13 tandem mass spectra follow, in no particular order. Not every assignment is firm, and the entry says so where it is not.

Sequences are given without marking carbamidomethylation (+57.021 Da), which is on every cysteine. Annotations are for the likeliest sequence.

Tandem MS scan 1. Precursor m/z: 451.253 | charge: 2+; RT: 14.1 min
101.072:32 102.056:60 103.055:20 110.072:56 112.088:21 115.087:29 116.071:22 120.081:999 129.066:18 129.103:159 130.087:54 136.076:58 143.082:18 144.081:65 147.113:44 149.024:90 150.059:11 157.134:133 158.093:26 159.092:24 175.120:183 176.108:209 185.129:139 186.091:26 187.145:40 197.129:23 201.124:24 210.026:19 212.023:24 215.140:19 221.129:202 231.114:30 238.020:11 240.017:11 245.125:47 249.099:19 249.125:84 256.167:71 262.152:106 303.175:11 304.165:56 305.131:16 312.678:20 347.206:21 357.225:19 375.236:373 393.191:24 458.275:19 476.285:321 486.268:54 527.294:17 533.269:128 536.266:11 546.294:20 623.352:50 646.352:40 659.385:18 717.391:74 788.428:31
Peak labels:
ion	m/z
y1 +K	147.11
y6	646.35
y7 +A	717.39
y8 +A	788.43
b2 +LA	185.13
b3 +A	256.17
y1-H2O	129.10
y1-NH3	130.09
a2	157.13
imm. E	102.06
Ranked matches:
1. LAAAEGELK (fairly high)
Chemical formula: C39H68N10O14 | Residues whose order the peaks leave open: A4-L8

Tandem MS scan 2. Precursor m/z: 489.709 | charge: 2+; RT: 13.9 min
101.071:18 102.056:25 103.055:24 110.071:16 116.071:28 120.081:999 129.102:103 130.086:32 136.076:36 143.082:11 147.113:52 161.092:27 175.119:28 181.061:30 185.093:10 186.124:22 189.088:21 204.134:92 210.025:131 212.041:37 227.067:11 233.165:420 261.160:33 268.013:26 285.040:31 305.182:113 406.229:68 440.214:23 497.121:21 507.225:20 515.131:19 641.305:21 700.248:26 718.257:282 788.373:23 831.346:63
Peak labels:
ion	m/z
y1 +K	147.11
y2 +N	261.16
y7	831.35
b6	718.26
y1-H2O	129.10
y1-NH3	130.09
b6-H2O	700.25
imm. E	102.06
imm. H	110.07
imm. F	120.08
Ranked matches:
1. FCEHSGNK (medium)

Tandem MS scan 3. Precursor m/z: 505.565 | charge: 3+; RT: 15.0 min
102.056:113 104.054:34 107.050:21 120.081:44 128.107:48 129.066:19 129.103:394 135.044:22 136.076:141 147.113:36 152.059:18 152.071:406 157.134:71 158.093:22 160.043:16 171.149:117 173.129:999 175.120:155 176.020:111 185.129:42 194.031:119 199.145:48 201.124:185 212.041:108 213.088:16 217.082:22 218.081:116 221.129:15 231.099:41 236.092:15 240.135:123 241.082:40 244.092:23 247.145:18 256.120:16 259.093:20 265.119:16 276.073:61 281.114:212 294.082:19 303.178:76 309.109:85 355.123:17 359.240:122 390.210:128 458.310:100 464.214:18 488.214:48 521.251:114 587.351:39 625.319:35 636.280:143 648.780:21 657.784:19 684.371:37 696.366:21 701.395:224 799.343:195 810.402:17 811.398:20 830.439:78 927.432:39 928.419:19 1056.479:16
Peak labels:
ion	m/z
y1 +R	175.12
y3 +GA	303.18
y4 +S	390.21
y5 +M	521.25
y6 +D	636.28
y7 +Y	799.34
y8 +K	927.43
y8++	464.21
y9 +E	1056.48
y11++ +EE	657.78
b2 +SL	201.12
y1-NH3	158.09
y11-H2O++	648.78
a2	173.13
int GA	129.07
int EE-CO	231.10
int EE-H2O	241.08
int EE	259.09
imm. E	102.06
imm. M	104.05
imm. Y	136.08
Ranked matches:
1. SLEEEKYDMSGAR (high)
Chemical formula: C62H99N17O25S | Residues whose order the peaks leave open: S1-L2, G11-A12

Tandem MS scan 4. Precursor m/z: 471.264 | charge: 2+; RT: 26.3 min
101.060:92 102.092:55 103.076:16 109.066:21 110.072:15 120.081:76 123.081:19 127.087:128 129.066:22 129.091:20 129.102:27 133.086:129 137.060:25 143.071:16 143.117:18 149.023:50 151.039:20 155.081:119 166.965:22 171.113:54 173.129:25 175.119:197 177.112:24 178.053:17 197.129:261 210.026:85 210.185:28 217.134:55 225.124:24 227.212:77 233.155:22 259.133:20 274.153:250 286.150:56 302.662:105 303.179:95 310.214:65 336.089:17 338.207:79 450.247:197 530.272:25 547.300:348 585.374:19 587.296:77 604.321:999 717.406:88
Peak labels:
ion	m/z
y1 +R	175.12
y2 +Q	303.18
y3 +F	450.25
y4 +P	547.30
y4++	274.15
y5 +G	604.32
y5++	302.66
y6 +I	717.41
b2 +[-17.0265]-QI	225.12
b3 +I	338.21
y2-NH3	286.15
y4-NH3	530.27
y5-NH3	587.30
a2	197.13
a3	310.21
int GP-CO	127.09
int IG-CO	143.12
int GP	155.08
int IG	171.11
imm. F	120.08
Ranked matches:
1. [-17.0265]-QIIGPFQR (high)
Chemical formula: C44H68N12O11 | Residues whose order the peaks leave open: Q1-I2

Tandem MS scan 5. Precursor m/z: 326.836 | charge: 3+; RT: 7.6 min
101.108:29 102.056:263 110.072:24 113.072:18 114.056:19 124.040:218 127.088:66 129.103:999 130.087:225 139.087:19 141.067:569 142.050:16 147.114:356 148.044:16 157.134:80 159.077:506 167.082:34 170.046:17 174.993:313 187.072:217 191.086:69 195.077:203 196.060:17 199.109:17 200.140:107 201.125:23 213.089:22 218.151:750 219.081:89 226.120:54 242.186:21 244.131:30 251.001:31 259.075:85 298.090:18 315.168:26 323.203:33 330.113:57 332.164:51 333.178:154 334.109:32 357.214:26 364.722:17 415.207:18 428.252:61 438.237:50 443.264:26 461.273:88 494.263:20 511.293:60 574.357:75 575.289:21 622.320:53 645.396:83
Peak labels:
ion	m/z
y1 +K	147.11
y2 +A	218.15
y3 +D	333.18
y4 +K	461.27
y5 +L	574.36
y6 +A	645.40
y6++	323.20
b2 +GE	187.07
b3 +M[+15.9949]	334.11
y1-H2O	129.10
y1-NH3	130.09
y2-H2O	200.14
y2-NH3	201.13
y3-H2O	315.17
y4-H2O	443.26
a2	159.08
int M[+15.9949]AL	332.16
int LKD	357.21
int ALKD	428.25
imm. K	101.11
imm. E	102.06
Ranked matches:
1. GEM[+15.9949]ALKDAK (high)
Chemical formula: C40H71N11O15S | Residues whose order the peaks leave open: G1-E2

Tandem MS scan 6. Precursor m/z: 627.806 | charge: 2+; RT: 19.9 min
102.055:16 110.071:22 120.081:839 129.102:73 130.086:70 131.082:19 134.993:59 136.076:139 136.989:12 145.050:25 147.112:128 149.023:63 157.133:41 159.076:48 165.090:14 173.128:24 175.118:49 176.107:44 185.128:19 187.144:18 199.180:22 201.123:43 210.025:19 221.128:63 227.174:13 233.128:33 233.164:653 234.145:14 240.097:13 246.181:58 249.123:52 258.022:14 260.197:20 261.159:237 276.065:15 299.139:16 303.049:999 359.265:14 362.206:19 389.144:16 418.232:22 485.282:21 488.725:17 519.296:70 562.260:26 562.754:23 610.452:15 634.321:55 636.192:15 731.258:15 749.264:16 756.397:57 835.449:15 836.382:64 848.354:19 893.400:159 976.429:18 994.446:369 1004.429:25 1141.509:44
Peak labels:
ion	m/z
y1 +K	147.11
y2 +V	246.18
y3 +L	359.27
y4 +C	519.30
y5 +D	634.32
y7 +SD	836.38
y8 +G	893.40
y9 +T	994.45
y10 +F	1141.51
b2 +IF	261.16
b3 +T	362.21
y1-H2O	129.10
y1-NH3	130.09
y9-H2O	976.43
y9-H2O++	488.73
y10-H2O++	562.26
y10-NH3++	562.75
a2	233.16
int TG-CO	131.08
int TG	159.08
int FT-CO	221.13
int FT	249.12
int DC	276.07
imm. F	120.08
Ranked matches:
1. IFTGSDDCLVK (high)
Chemical formula: C54H87N13O19S | Residues whose order the peaks leave open: S5-D6

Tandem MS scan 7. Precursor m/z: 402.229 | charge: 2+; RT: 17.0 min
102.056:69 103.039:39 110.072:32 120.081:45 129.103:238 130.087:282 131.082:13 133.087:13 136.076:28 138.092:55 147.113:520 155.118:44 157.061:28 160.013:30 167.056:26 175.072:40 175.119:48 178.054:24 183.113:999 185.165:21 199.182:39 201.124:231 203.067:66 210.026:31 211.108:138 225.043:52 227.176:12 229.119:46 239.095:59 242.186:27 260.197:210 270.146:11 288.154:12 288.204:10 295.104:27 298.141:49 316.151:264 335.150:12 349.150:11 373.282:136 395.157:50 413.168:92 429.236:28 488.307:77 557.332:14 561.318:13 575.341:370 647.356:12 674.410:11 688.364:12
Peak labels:
ion	m/z
y1 +K	147.11
y2 +I	260.20
y3 +L	373.28
y4 +D	488.31
y5 +S	575.34
y6 +V	674.41
b2 +EV	229.12
b3 +S	316.15
y1-H2O	129.10
y1-NH3	130.09
y2-H2O	242.19
y5-H2O	557.33
b2-H2O	211.11
b3-H2O	298.14
b4-H2O	413.17
a1	102.06
a2	201.12
a3	288.15
int SD-CO	175.07
int LI-CO	199.18
int SD	203.07
int LI	227.18
int SDLI	429.24
Ranked matches:
1. EVSDLIK (high)
Chemical formula: C35H62N8O13 | Residues whose order the peaks leave open: none

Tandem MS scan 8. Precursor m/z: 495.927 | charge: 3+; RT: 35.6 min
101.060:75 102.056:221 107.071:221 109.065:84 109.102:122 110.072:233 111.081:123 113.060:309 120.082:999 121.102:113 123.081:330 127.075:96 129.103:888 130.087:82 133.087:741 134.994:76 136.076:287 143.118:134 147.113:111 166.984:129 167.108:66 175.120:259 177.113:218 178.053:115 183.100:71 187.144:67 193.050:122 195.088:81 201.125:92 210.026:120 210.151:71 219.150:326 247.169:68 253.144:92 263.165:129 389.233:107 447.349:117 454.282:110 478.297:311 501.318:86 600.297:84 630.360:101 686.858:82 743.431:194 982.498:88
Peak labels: no ion series assigned
Ranked matches: no peptide assigned

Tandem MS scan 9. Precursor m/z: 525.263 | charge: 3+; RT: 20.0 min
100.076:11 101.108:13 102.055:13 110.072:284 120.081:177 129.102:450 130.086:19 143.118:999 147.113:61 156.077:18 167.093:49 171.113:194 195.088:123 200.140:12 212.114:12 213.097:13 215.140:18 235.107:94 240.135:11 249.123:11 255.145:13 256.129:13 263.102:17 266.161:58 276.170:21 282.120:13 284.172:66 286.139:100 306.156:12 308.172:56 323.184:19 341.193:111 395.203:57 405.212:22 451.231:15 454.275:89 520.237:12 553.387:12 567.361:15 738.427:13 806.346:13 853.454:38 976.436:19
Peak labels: no ion series assigned
Ranked matches: no reliable match

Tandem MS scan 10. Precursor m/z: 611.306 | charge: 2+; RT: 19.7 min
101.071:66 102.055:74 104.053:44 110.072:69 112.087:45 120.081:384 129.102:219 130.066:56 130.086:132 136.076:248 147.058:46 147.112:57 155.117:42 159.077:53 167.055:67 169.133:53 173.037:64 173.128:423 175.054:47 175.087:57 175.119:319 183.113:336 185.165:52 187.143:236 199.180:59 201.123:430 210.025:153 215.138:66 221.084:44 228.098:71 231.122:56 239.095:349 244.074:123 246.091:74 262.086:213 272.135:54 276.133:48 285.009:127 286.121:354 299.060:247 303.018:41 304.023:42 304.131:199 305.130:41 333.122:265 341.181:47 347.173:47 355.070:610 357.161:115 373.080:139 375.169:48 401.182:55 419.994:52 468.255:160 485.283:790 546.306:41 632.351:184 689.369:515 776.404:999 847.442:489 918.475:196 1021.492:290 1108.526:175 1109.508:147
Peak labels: no ion series assigned
Ranked matches: unidentified

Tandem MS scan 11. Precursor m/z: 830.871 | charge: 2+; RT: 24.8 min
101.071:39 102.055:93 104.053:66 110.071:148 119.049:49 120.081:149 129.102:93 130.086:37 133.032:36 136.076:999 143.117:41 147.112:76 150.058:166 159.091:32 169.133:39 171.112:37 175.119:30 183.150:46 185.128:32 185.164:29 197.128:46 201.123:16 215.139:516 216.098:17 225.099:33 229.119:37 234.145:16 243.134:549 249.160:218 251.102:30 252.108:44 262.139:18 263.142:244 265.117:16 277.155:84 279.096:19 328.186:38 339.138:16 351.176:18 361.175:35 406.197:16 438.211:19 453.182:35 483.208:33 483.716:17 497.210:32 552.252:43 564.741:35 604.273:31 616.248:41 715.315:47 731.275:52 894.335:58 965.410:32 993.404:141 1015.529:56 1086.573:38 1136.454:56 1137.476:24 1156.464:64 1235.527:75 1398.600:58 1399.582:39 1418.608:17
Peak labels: no ion series assigned
Ranked matches: unknown

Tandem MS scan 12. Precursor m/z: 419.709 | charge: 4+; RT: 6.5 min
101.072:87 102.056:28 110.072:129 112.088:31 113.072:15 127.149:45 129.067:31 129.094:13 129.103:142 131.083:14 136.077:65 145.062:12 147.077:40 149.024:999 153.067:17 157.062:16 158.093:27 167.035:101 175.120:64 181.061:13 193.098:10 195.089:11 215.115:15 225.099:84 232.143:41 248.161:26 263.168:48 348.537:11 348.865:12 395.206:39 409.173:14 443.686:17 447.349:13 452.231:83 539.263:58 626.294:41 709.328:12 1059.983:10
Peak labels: no ion series assigned
Ranked matches: none found

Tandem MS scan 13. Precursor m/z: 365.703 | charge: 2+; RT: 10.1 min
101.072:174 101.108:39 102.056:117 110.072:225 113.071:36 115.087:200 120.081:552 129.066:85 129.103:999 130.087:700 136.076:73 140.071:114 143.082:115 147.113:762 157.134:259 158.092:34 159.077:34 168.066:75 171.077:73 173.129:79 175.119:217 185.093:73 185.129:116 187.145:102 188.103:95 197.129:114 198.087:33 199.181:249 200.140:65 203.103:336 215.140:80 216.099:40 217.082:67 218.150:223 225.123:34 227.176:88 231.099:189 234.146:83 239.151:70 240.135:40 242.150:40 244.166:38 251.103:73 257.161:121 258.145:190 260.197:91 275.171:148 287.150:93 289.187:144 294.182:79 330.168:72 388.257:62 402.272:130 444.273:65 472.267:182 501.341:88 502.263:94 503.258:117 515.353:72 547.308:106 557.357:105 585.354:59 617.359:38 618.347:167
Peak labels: no ion series assigned
Ranked matches: no reliable match

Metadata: This sample is of Homo sapiens origin. Experimental condition: strain: HEK293T; material: cell lysate; genotype: transient expression of GFP; treatment: GFP bait (control); medium: DMEM with 10% fetal bovine serum; extract: GFP-Trap pulldown. Protease: trypsin. Fragmentation was carried out by HCD, with Orbitrap Fusion Lumos as the instrument.